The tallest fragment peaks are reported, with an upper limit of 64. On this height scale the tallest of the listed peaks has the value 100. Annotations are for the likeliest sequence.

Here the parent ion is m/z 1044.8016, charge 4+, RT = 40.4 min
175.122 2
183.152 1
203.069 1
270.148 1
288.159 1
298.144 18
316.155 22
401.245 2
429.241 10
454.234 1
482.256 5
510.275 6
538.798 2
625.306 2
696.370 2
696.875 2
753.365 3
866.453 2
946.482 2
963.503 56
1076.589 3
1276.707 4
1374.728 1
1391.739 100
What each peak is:
- 175.122: y_1 +R
- 510.275: y_4 +TAY
- 625.306: y_5 +D
- 753.365: y_6 +Q
- 866.453: y_7 +L
- 963.503: y_8 +P
- 482.256: y_8²⁺
- 1076.589: y_9 +L
- 538.798: y_9²⁺
- 1276.707: y_11 +SL
- 1391.739: y_12 +D
- 696.370: y_12²⁺
- 946.482: y_8-NH3
- 203.069: int SD
- 298.144: int LSD-H2O
- 316.155: int LSD
- 429.241: int LLSD
- 454.234: int PLQD
- 696.875: y_12²⁺+i
ID: (ac)-GPPRGPAAAAAGYGC(cam)PLLSDLTLSPVPRDSLLPLQDTAYR (toss-up, 60%)
Observed mass: 4175.177 Da

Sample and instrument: The analysed material came from Homo sapiens. The spectra were recorded with HCD fragmentation.